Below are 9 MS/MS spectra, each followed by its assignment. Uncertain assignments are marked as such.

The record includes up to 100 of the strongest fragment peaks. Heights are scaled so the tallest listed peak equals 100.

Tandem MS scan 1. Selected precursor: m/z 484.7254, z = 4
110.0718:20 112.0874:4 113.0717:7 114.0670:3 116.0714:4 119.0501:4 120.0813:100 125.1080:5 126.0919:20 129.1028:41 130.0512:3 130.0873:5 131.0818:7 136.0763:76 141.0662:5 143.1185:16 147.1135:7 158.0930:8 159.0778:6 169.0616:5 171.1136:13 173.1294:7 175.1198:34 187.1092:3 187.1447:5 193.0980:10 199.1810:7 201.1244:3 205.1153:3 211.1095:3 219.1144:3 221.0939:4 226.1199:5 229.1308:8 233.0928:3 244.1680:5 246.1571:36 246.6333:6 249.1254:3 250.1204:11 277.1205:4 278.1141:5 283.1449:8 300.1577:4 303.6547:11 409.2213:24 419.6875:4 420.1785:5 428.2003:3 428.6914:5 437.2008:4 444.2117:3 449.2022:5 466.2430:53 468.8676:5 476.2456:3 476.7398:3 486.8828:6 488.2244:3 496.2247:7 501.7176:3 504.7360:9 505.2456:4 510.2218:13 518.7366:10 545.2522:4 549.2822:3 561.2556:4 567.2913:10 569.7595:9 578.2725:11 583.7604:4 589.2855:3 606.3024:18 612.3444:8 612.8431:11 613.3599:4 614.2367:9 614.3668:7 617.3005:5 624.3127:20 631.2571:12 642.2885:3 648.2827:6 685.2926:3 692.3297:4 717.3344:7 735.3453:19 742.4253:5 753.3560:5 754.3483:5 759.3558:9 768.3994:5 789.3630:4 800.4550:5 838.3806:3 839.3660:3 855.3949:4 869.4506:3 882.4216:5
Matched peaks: y1 +R = 175.1198, y2 +A = 246.1571, y3 +Y = 409.2213, y3²⁺ = 205.1153, y4 +G = 466.2430, y5 +T = 567.2913, y6 +G = 624.3127, y7 +E = 753.3560, y13²⁺ = 754.3483, b1 +[+42.0106]-K = 171.1136, b2 +E = 300.1577, b5 +ESD = 631.2571, b6 +K = 759.3558, b7²⁺ +N = 437.2008, b8²⁺ +Y = 518.7366, y1-NH3 = 158.0930, y2-NH3 = 229.1308, y5-H2O = 549.2822, y6-H2O = 606.3024, y6-H2O²⁺ = 303.6547, y7-H2O = 735.3453, y8-H2O = 882.4216, b5-NH3 = 614.2367, b7-H2O = 855.3949, b7-H2O²⁺ = 428.2003, b7-NH3²⁺ = 428.6914, b8-NH3²⁺ = 510.2218, b9-NH3²⁺ = 583.7604, b10-NH3²⁺ = 648.2827, a1 = 143.1185, internal GT-CO = 131.0818, internal GT-H2O = 141.0662, internal GT = 159.0778, internal GY-CO = 193.0980, internal GY = 221.0939, internal FE-CO = 249.1254, internal NY-CO = 250.1204, internal FE = 277.1205, internal NY = 278.1141, imm(R-NH3) = 112.0874, imm(F) = 120.0813, imm(Y) = 136.0763
Top hit: [+42.0106]-KEESDKNYFEGTGYAR [85%]
Modified residues: acetylation on the N-terminus; Matched intensity: 63%; Backbone bonds with an ion: 14 of 15

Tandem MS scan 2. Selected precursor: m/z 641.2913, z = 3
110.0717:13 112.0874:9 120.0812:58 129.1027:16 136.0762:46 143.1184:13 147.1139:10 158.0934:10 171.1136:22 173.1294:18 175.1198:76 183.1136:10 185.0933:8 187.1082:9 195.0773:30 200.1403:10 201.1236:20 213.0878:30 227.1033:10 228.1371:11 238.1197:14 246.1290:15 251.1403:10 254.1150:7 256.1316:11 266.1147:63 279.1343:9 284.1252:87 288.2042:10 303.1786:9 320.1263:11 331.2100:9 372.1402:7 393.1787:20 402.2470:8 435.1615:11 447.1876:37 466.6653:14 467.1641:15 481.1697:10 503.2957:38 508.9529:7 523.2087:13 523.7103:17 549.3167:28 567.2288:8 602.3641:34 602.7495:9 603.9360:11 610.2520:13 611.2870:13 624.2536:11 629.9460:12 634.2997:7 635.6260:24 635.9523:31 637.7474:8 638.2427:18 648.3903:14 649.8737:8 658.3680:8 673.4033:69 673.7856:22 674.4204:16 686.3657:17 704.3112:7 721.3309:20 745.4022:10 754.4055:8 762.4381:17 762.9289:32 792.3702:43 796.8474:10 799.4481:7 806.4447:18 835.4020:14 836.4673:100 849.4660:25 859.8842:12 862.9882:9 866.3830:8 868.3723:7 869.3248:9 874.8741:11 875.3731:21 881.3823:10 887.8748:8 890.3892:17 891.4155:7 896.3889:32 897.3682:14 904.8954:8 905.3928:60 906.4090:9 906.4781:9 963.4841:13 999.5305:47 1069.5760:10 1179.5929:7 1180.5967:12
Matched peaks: y1 +R = 175.1198, y2 +Q = 303.1786, y3 +V = 402.2470, y4 +F = 549.3167, y5 +V = 648.3903, y6 +N = 762.4381, y7 +S = 849.4660, y10 +GC[+57.0215]I = 1179.5929, y11²⁺ +E[+37.9469] = 673.7856, y16²⁺ = 904.8954, b2 +LG = 171.1136, b3 +G = 228.1371, y1-NH3 = 158.0934, y6-NH3 = 745.4022, y16-NH3²⁺ = 896.3889, a2 = 143.1184, a3 = 200.1403, prec-NH3³⁺ = 635.6260, imm(R-NH3) = 112.0874, imm(F) = 120.0812
Top hit: LGGSNFEGC[+57.0215]ISNVFVQR with a calcium ion in place of two protons (+37.947 Da); the site is not settled [90%]

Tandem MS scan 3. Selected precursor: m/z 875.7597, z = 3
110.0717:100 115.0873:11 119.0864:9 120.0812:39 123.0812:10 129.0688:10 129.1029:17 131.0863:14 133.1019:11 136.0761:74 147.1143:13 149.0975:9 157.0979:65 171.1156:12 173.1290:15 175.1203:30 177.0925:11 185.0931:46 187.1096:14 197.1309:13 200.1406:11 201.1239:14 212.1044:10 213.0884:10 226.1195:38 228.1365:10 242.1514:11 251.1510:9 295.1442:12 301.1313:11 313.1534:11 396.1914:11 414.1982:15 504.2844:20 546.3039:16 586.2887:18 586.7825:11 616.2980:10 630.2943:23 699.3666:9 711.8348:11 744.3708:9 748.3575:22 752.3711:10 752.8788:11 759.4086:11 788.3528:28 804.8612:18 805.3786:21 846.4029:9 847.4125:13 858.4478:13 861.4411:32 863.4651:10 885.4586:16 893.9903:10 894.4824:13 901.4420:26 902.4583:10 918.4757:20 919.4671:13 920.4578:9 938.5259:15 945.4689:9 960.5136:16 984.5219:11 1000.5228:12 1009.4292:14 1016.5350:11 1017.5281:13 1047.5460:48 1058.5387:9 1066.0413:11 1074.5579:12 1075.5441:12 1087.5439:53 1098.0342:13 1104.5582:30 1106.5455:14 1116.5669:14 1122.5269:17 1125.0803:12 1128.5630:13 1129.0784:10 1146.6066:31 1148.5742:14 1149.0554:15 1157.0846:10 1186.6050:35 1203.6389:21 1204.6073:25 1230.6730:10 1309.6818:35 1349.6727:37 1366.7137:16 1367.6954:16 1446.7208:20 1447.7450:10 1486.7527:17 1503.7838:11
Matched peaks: y1 +R = 175.1203, y5 = 546.3039, y7 +SD = 748.3575, y8 +I = 861.4411, y9 +V = 960.5136, y10 +S = 1047.5460, y11 +V = 1146.6066, y12 +Y = 1309.6818, y13 +H[+57.0215] = 1503.7838, y13²⁺ = 752.3711, y16²⁺ +GLL = 893.9903, y19²⁺ +YM[+15.9949]D = 1106.5455, y20²⁺ +T = 1157.0846, b2 +SP = 185.0931, b3 +Q = 313.1534, b4 +T = 414.1982, b9 = 1009.4292, b10 +L = 1122.5269, y13-NH3 = 1486.7527, y16-NH3²⁺ = 885.4586, y19-NH3²⁺ = 1098.0342, y20-NH3²⁺ = 1148.5742, b3-H2O = 295.1442, b4-H2O = 396.1914, a2 = 157.0979, imm(H) = 110.0717, imm(Y) = 136.0761, y13²⁺ 13C = 752.8788
Top hit: SPQTYM[+15.9949]DGLLH[+57.0215]YVSVISDNSGLR [40%] or SPQTYM[+15.9949]DGLLHYVSVISD[+57.0215]NSGLR [30%]
These differ only in where the modification sits.

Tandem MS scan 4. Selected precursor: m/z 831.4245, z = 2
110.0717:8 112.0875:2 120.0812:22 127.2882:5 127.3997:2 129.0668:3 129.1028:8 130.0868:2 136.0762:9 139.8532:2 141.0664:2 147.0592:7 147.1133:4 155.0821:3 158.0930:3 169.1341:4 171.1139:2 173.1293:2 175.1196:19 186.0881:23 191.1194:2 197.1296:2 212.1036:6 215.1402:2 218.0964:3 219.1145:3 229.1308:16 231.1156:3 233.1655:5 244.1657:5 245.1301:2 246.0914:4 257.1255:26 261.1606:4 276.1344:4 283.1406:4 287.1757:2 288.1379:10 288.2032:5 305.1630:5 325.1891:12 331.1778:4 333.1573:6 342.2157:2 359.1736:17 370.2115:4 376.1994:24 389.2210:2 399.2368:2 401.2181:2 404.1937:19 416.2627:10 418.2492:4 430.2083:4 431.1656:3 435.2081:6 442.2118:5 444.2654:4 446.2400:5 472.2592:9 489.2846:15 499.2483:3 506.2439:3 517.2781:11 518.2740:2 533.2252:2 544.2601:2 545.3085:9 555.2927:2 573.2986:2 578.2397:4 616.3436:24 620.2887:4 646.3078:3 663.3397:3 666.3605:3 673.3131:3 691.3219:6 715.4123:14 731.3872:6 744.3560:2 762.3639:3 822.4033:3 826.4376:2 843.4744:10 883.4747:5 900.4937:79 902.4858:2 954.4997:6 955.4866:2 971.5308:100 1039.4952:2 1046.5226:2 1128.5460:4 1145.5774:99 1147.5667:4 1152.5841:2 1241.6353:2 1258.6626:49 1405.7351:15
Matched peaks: none made
Top hit: unidentified

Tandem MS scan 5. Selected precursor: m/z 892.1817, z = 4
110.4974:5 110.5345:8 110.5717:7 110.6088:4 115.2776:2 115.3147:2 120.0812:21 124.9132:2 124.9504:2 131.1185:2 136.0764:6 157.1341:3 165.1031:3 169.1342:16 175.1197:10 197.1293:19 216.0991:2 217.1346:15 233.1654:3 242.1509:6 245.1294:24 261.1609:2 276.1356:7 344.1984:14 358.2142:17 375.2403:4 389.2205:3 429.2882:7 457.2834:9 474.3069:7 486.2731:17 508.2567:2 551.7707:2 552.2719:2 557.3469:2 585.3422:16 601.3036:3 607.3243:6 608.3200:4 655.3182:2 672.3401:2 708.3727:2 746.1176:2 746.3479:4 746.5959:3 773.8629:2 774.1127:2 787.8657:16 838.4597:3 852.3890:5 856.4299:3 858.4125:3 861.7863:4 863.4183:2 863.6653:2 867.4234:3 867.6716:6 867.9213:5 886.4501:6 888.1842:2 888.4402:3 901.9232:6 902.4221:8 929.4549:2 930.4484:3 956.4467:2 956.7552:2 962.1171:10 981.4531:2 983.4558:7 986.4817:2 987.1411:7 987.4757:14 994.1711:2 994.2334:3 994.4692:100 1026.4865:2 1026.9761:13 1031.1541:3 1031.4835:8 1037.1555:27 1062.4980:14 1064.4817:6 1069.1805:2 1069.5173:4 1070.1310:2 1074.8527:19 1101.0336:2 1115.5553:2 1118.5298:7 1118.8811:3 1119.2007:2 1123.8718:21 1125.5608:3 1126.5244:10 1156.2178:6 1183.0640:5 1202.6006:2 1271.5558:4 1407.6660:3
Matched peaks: none made
Top hit: unidentified

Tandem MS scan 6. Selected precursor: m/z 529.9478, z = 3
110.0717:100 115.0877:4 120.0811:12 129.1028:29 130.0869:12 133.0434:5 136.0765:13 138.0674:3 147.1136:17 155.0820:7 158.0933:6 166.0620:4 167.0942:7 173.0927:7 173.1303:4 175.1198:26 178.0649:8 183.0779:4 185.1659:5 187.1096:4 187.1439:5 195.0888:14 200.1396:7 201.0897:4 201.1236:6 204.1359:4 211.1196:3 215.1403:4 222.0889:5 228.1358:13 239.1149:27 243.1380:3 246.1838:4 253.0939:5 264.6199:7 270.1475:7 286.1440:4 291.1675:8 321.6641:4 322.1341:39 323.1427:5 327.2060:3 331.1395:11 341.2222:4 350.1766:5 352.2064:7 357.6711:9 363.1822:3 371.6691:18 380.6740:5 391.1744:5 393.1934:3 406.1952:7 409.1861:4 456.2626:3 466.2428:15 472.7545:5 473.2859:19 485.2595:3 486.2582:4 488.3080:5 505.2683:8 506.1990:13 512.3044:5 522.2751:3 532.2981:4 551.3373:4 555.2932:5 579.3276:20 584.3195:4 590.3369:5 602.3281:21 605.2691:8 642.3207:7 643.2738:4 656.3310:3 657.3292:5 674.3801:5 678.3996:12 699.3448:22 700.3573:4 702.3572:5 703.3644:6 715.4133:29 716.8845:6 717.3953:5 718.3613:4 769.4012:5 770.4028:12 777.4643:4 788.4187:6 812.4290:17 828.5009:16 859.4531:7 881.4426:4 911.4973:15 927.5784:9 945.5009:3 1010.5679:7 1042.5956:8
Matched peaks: y1 +R = 175.1198, y5 = 473.2859, y6 +E = 602.3281, y7 +L = 715.4133, y8 +I = 828.5009, y10 +DV = 1042.5956, y11²⁺ +H = 590.3369, b4 = 409.1861, b6²⁺ +HD = 331.1395, b7²⁺ +V = 380.6740, y1-NH3 = 158.0933, y5-NH3 = 456.2626, y6-H2O = 584.3195, y14-H2O²⁺ = 716.8845, b4-H2O = 391.1744, b5-H2O²⁺ = 264.6199, b6-H2O²⁺ = 322.1341, b7-H2O²⁺ = 371.6691, imm(H) = 110.0717
Top hit: HP[+15.9949]SAHDVILEGAGLR [60%] or H[+15.9949]PSAHDVILEGAGLR [15%]
These differ only in where the modification sits.

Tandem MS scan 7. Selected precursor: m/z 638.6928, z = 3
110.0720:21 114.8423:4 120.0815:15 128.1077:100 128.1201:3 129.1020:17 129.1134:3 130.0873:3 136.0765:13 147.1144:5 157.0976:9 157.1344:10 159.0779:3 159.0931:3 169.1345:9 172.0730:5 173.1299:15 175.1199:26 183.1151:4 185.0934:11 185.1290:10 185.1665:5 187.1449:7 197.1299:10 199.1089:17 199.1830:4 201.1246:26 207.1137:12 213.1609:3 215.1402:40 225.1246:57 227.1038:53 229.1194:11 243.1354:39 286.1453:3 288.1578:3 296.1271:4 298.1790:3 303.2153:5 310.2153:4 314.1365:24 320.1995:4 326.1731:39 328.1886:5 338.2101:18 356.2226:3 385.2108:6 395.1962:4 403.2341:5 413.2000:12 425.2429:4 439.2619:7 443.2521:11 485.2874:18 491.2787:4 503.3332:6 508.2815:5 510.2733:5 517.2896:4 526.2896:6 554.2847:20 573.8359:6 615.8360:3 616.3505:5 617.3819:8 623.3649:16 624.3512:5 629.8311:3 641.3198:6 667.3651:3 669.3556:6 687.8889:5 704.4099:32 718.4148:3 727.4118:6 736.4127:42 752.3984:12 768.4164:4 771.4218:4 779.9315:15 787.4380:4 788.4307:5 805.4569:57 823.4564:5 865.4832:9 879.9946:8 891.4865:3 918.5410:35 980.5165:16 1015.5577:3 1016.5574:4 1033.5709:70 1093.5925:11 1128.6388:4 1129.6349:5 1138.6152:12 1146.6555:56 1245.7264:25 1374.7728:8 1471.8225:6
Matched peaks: y1 +R = 175.1199, y2 +K = 303.2153, y4 +SL = 503.3332, y5 +N = 617.3819, y6 +S = 704.4099, y7 +T = 805.4569, y7²⁺ = 403.2341, y8 +L = 918.5410, y9 +D = 1033.5709, y9²⁺ = 517.2896, y10 +L = 1146.6555, y10²⁺ = 573.8359, y11 +V = 1245.7264, y11²⁺ = 623.3649, y12 +E = 1374.7728, y12²⁺ = 687.8889, y13 +P = 1471.8225, y13²⁺ = 736.4127, y14²⁺ +S = 779.9315, y16²⁺ +SL = 879.9946, b2 +[+42.0106]-LS = 243.1354, b3 +L = 356.2226, b4 +S = 443.2521, b6 +PE = 669.3556, b7 +V = 768.4164, y7-H2O = 787.4380, y7-NH3 = 788.4307, y9-H2O = 1015.5577, y9-NH3 = 1016.5574, y9-H2O²⁺ = 508.2815, y10-H2O = 1128.6388, y10-NH3 = 1129.6349, y13-H2O²⁺ = 727.4118, y14-NH3²⁺ = 771.4218, b2-H2O = 225.1246, b3-H2O = 338.2101, b4-H2O = 425.2429, a1 = 128.1077, a2 = 215.1402, internal SP-CO = 157.0976, internal SL-CO = 173.1299, internal SL-H2O = 183.1151, internal SP = 185.0934, internal VL-CO = 185.1665, internal PE-CO = 199.1089, internal SL = 201.1246, internal VL = 213.1609, internal PE = 227.1038, internal EV = 229.1194, internal SLS = 288.1578, internal SPE-H2O = 296.1271, internal LSP = 298.1790, internal SPE = 314.1365, internal PEV = 326.1731, internal VLD = 328.1886, internal SLSP = 385.2108, internal PEVLD = 554.2847, imm(R) = 129.1134
Top hit: [+42.0106]-LSLSPEVLDLTSNSLKR [80%]

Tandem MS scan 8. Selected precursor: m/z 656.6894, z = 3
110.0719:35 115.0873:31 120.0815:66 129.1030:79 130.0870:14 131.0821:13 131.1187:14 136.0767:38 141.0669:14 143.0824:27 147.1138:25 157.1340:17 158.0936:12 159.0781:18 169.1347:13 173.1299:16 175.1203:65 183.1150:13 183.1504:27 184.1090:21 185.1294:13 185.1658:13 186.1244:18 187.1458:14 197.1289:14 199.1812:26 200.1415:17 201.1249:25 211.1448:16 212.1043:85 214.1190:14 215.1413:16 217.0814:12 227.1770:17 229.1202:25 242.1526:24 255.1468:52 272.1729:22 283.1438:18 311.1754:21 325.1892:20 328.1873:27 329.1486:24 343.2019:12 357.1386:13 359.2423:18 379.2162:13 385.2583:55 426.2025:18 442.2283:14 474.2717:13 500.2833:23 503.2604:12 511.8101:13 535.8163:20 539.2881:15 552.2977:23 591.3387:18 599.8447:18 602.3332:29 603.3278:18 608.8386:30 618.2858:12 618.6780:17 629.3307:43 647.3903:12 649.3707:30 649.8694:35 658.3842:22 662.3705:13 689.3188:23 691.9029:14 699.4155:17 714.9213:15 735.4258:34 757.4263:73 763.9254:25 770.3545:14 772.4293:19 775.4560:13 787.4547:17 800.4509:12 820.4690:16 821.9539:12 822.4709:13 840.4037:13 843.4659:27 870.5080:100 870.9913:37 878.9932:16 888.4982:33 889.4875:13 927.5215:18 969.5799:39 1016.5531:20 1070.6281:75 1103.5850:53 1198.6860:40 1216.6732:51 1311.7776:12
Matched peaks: y1 +R = 175.1203, y2 +P = 272.1729, y3 +L = 385.2583, y4 +D = 500.2833, y5 +E = 629.3307, y6 +K = 757.4263, y6²⁺ = 379.2162, y7 +I = 870.5080, y8 +V = 969.5799, y9 +T = 1070.6281, y9²⁺ = 535.8163, y10 +Q = 1198.6860, y10²⁺ = 599.8447, y11 +L = 1311.7776, y12²⁺ +A = 691.9029, y13²⁺ +S = 735.4258, y15²⁺ +SE = 843.4659, b2 +AA = 143.0824, b3 +S[-18.0106] = 212.1043, b4 +A = 283.1438, y1-NH3 = 158.0936, y2-NH3 = 255.1468, y10-NH3²⁺ = 591.3387, y11-H2O²⁺ = 647.3903, a2 = 115.0873, a3 = 184.1090, internal LQT-H2O = 325.1892, internal LQT = 343.2019
Top hit: AAS[-18.0106]ASESALQTVIKEDLPR [80%] or AASAS[-18.0106]ESALQTVIKEDLPR [5%]
These differ only in where the modification sits.

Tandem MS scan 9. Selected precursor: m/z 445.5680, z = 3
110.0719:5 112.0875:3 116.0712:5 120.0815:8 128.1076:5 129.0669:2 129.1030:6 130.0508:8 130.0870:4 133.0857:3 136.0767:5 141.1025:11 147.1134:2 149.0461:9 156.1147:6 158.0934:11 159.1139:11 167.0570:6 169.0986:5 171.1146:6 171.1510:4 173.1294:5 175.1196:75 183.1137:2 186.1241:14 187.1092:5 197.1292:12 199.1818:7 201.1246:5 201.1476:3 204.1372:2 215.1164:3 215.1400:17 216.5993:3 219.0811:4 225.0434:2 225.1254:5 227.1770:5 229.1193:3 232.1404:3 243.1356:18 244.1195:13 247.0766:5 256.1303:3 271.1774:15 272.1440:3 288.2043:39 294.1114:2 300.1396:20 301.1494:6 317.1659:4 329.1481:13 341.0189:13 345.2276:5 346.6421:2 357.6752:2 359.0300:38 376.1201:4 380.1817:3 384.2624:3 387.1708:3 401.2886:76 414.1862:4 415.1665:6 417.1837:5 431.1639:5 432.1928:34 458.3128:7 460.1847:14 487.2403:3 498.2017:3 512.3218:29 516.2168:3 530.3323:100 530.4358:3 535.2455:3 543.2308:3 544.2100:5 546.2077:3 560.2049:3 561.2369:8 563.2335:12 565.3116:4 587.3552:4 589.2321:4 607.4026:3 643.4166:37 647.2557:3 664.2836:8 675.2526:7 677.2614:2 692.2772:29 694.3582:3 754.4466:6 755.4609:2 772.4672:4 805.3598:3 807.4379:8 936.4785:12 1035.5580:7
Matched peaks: y1 +R = 175.1196, y2 +L = 288.2043, y3 +L = 401.2886, y3²⁺ = 201.1476, y4 +E = 530.3323, y5 +L = 643.4166, b2 +[+57.0215]-MK = 317.1659, b3 +D = 432.1928, b3²⁺ = 216.5993, b4 +M = 563.2335, b5 +E = 692.2772, b5²⁺ = 346.6421, b6 +L = 805.3598, y1-NH3 = 158.0934, y2-NH3 = 271.1774, y3-NH3 = 384.2624, y4-H2O = 512.3218, y6-H2O = 754.4466, b2-NH3 = 300.1396, b3-H2O = 414.1862, b3-NH3 = 415.1665, b4-NH3 = 546.2077, b5-NH3 = 675.2526, a5 = 664.2836, internal LL-CO = 199.1818, internal EL-CO = 215.1400, internal DM-CO = 219.0811, internal EL-H2O = 225.1254, internal LL = 227.1770, internal EL = 243.1356, internal DM = 247.0766, internal DME = 376.1201, imm(R-NH3) = 112.0875
Top hit: [+57.0215]-MKDMELELLR [45%] or MK[+57.0215]DMELELLR [30%]
These differ only in where the modification sits.

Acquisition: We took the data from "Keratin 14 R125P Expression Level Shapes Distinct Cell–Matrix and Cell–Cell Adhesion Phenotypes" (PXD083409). The analysed material came from Homo sapiens. The study asks how the expression level of the dominant keratin 14 R125P mutation, which causes epidermolysis bullosa simplex, reshapes the adhesome and matrisome. Integrin adhesion complexes were isolated from isogenic human keratinocyte lines expressing defined ratios of wild-type and mutant K14 and quantified by label-free spectral-count proteomics. Peptides were produced with trypsin as the protease. Which instrument? Q Exactive HF.